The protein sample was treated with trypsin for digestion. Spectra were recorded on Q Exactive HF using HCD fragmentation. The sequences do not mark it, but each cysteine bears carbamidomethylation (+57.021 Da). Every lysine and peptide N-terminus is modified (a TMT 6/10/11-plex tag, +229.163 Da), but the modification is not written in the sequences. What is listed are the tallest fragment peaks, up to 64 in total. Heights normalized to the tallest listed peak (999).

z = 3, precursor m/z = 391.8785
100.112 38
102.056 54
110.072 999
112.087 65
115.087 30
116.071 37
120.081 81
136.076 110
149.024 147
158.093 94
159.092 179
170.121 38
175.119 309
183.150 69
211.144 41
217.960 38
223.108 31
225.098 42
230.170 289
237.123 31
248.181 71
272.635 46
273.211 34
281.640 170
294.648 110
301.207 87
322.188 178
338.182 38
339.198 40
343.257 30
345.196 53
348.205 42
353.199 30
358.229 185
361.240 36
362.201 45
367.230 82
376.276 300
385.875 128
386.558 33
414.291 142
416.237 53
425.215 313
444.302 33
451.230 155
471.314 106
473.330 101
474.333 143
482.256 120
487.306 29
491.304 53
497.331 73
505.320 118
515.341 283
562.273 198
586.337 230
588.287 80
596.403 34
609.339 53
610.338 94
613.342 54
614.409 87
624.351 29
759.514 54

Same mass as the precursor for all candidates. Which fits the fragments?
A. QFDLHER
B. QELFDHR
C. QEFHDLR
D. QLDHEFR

D, namely QLDHEFR. b and y ions matched in the spectrum: 2 for A, 2 for B, 2 for C and 9 for D.

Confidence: almost certain
Ion assignments: {"y1": 175.12, "y2": 322.19, "y3": 451.23, "y4": 588.29, "y4^2": 294.65, "b1": 358.23, "b2": 471.31, "b3": 586.34, "b4^2": 362.20, "y1-17": 158.09, "b4-18^2": 353.20, "parent-18^3": 385.88, "Imm-E": 102.06, "Imm-H": 110.07, "Imm-R-17": 112.09, "Imm-F": 120.08, "intact tag": 230.17}